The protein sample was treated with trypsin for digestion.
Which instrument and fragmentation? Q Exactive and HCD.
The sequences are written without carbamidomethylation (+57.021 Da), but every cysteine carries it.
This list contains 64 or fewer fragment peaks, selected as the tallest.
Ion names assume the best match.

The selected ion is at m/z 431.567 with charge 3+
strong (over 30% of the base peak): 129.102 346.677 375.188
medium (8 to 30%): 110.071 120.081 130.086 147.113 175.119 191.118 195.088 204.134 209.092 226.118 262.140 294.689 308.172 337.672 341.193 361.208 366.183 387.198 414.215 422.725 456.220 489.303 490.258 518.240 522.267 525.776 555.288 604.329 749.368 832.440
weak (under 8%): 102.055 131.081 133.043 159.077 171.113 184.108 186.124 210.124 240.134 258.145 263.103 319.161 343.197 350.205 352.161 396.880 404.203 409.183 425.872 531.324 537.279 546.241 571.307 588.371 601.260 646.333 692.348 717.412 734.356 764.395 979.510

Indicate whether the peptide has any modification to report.
The answer is no.

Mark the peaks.
147.113 (y1); 262.140 (y2); 361.208 (y3); 489.303 (y4); 588.371 (y5); 294.689 (y5++); 717.412 (y6); 832.440 (y7); 979.510 (y8); 490.258 (y8++); 525.776 (y9++); 129.102 (y1-H2O); 130.086 (y1-NH3); 343.197 (y3-H2O); 350.205 (y6-H2O++); 226.118 (b2-NH3); 102.055 (Imm-E); 120.081 (Imm-F)

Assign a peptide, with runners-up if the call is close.
  NKAFDEVKVDK (prob. 99%)

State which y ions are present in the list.
y1, y2, y3, y4, y5, y6, y7, y8 and y9.

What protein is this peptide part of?
Pleckstrin homology domain-containing family O member 2 (PLEKHO2, Q8TD55), residues 123 to 133.

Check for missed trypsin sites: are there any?
2, C-terminal to K2 and K8.

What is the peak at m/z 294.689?
Assignment for m/z 294.689: y5++, i.e. the last 5 residues (VKVDK), charge 2+.